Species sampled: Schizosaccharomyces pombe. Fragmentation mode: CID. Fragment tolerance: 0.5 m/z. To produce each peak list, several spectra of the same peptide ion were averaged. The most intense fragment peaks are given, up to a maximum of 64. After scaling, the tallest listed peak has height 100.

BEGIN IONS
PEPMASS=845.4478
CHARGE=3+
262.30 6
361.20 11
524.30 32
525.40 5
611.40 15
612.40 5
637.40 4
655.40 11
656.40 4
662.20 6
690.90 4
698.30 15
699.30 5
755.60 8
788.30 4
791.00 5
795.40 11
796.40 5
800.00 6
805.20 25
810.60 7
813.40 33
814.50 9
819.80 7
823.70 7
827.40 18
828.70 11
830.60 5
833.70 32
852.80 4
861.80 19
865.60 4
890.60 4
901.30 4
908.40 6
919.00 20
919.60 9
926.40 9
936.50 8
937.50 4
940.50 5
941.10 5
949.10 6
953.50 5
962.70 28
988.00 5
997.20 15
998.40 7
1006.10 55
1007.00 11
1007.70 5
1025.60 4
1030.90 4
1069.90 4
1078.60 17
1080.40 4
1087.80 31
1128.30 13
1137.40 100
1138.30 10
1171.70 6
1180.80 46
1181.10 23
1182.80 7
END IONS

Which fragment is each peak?
262.30 = y2 +SR; 361.20 = y3 +V; 524.30 = y4 +Y; 611.40 = y5 +S; 698.30 = y6 +S; 813.40 = y7 +D; 926.40 = y8 +L; 1025.60 = y9 +V; 800.00 = y14²⁺; 940.50 = y17²⁺ +PLA; 655.40 = b6; 865.60 = b8 +PL; 936.50 = b9 +A; 690.90 = b13²⁺; 755.60 = b14²⁺ +E; 805.20 = b15²⁺ +V; 861.80 = b16²⁺ +L; 919.00 = b17²⁺ +D; 962.70 = b18²⁺ +S; 1006.10 = b19²⁺ +S; 1087.80 = b20²⁺ +Y; 1137.40 = b21²⁺ +V; 1180.80 = b22²⁺ +S; 795.40 = y7-H2O; 637.40 = b6-H2O; 953.50 = b18-H2O²⁺; 1078.60 = b20-H2O²⁺; 1128.30 = b21-H2O²⁺; 1171.70 = b22-H2O²⁺; 997.20 = y18²⁺ or b19-H2O²⁺; 525.40 = y4 M+1; 612.40 = y5 M+1; 656.40 = b6 M+1; 699.30 = y6 M+1; 814.50 = y7 M+1; 937.50 = b9 M+1

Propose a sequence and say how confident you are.
HTGVFIPLAPSLFEVLDSSYVSR
Est. probability: 99%